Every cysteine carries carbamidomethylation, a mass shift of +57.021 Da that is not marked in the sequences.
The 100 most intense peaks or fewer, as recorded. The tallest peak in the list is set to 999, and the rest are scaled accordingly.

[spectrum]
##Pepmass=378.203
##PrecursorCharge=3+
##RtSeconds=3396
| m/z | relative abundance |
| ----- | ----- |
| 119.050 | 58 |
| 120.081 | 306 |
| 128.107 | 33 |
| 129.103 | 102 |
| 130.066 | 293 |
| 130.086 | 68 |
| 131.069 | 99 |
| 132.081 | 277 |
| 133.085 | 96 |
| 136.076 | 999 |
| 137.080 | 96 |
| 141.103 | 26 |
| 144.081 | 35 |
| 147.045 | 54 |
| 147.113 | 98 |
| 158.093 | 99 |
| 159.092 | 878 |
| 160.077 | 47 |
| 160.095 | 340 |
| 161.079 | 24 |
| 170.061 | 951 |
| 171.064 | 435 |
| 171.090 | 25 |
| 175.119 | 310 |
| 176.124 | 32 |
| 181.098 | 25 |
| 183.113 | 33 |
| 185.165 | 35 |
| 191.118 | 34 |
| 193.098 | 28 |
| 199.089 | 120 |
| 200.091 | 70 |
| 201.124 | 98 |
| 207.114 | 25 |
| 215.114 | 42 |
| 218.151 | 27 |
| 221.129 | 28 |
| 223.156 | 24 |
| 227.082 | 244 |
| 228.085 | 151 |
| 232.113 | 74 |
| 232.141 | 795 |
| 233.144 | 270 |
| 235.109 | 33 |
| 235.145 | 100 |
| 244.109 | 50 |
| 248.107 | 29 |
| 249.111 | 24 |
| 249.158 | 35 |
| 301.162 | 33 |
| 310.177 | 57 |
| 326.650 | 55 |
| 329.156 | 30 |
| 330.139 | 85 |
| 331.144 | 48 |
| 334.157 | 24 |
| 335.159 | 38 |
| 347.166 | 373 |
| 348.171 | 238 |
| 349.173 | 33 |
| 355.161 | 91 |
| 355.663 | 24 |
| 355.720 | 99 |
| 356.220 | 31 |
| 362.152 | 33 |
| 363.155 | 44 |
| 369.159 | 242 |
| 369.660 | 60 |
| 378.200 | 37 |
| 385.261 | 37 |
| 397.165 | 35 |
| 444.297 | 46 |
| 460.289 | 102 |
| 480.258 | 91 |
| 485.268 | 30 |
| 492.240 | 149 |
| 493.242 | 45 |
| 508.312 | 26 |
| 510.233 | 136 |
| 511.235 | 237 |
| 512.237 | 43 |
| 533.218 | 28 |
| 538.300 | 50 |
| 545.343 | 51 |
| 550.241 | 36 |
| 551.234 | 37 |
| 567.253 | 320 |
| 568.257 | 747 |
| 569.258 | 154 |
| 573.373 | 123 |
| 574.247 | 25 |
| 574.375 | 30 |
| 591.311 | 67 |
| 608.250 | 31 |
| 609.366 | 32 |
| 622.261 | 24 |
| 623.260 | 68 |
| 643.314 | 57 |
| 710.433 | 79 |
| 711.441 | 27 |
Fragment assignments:
| m/z | ion |
|---|---|
| 175.119 | y1 +R |
| 460.289 | y4 +LAT |
| 573.373 | y5 +L |
| 710.433 | y6 +H |
| 355.720 | y6^2 |
| 485.268 | y8^2 +CV |
| 158.093 | y1-NH3 |
| 136.076 | Y immonium |
| 137.080 | Y immonium iso1 |
| 176.124 | y1 iso1 |
| 356.220 | y6^2 iso1 |
| 574.375 | y5 iso1 |
| 711.441 | y6 iso1 |
Assignment: YCVHLLATR
Conf.: secure
Modified residues: only the fixed ones; Molecular formula: C50H81N15O13S; Theoretical neutral mass: 1131.5859 Da; Matched intensity: 16%; Bonds covered: 5 of 8; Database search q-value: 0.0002; Measured neutral mass: 1131.587 Da; Order not shown by the fragments: C2-V3, L6-T8

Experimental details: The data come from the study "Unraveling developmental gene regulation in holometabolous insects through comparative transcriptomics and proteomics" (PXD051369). Species: Bombyx mori. Recorded for this sample: material: whole animal; time: pupa, day 3 post-pupation; stage: pupa. Digested with trypsin. The measurements used Orbitrap Exploris 480 as the mass spectrometer and HCD for fragmentation.